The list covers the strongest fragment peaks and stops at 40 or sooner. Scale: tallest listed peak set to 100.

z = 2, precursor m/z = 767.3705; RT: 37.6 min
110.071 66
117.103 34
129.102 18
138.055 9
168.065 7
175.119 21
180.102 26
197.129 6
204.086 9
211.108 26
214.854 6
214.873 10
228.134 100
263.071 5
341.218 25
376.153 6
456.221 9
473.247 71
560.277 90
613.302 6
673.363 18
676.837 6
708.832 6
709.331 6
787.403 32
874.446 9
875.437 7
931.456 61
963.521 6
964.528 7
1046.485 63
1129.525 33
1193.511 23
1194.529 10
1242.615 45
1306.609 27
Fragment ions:
175.119 → y1
211.108 → b2-NH3
228.134 → b2
263.071 → M(+15.99)D internal
341.218 → b3
376.153 → LM(+15.99)D internal
456.221 → y4-NH3
473.247 → y4
560.277 → y5
673.363 → y6
708.832 → y13-H2O++
709.331 → y13-NH3++
787.403 → y7
874.446 → y8
931.456 → y9
1046.485 → y10
1129.525 → y11-CH4SO
1193.511 → y11
1306.609 → y12
Possible peptides:
* VQLM(+15.99)DGSNISPNSR (confidence 99%)
Modifications: oxidation on M4; Molecular formula: C61H104N20O24S; Monoisotopic mass: 1532.7253 Da; Error: +0.7 ppm; Order not shown by the fragments: V1-Q2, P11-S13

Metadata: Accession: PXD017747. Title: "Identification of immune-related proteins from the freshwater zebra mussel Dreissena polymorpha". The material is from Dreissena polymorpha. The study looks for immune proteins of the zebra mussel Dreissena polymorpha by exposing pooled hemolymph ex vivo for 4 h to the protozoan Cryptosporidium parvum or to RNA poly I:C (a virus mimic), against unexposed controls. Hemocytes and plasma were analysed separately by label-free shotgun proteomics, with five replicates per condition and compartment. Protein digestion was performed with trypsin. For these measurements the instrument was Q Exactive HF.